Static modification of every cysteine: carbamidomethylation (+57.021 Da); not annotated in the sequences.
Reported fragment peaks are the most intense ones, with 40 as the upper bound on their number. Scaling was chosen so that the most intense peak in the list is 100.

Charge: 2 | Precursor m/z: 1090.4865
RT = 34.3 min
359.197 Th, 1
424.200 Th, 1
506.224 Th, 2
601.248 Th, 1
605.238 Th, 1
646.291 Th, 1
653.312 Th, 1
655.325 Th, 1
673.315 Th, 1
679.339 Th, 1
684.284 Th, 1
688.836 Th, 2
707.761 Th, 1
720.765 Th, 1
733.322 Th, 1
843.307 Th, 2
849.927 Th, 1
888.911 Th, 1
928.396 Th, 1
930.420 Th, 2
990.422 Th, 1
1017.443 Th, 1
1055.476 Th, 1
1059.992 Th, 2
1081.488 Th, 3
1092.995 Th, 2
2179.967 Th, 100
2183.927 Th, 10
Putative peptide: LSGM[Oxidation]TGTASTEAQEFDDIYK (uncertain)
Observed mass: 2178.958 Da
Identified fragments:
m/z 506.224: b(5)
m/z 646.291: b(7)-H2O
m/z 653.312: y(5)
m/z 990.422: y(18)++
m/z 1081.488: p-H2O++
m/z 2179.967: p

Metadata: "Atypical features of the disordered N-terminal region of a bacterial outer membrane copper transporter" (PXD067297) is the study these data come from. The sample derives from Caulobacter vibrioides NA1000. Conditions of this sample: strain: NA1000; medium: PYE. Protease for the digest: trypsin. The data come from timsTOF Pro.